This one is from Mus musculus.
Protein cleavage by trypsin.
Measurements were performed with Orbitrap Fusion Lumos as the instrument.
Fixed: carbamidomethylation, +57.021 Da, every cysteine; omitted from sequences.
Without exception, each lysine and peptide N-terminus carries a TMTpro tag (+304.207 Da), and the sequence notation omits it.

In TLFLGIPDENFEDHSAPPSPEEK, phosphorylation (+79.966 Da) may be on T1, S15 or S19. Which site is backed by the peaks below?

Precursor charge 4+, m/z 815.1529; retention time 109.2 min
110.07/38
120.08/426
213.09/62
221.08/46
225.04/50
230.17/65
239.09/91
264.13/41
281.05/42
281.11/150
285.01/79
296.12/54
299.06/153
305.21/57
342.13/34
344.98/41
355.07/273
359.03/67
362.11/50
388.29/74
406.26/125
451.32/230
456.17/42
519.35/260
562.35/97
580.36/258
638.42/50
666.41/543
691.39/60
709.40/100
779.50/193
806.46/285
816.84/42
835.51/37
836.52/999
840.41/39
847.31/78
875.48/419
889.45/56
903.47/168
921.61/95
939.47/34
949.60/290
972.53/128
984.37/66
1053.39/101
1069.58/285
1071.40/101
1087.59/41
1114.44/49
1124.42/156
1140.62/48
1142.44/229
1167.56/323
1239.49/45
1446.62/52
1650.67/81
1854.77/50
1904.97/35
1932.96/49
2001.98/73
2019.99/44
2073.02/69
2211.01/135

A modification at S19 accounts for y7 at 1167.56 and b15 at 2019.99, whereas one at S15 does not. The evidence from b3 at 666.41, b5 at 836.52 and y7 at 1167.56 fits S19 and not T1. TLFLGIPDENFEDHSAPPS[Phospho]PEEK, with S19 as the site.

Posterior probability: 99%
Marked peaks:
110.07  immonium H
120.08  immonium F
213.09  PD internal
305.21  intact tag
342.13  PDE internal
362.11  PPS[Phospho] internal
406.26  b1
451.32  y1
456.17  PDEN internal
519.35  b2
562.35  y2-H2O
580.36  y2
638.42  a3
666.41  b3
691.39  y3-H2O
709.40  y3
779.50  b4
806.46  y4
836.52  b5
875.48  y5-H3PO4
921.61  a6
949.60  b6
972.53  y6-H3PO4
1069.58  y7-H3PO4
1140.62  y8-H3PO4
1167.56  y7
1904.97  a14
1932.96  b14
2001.98  b15-H2O
2019.99  b15
2073.02  b16-H2O
2211.01  y17-H3PO4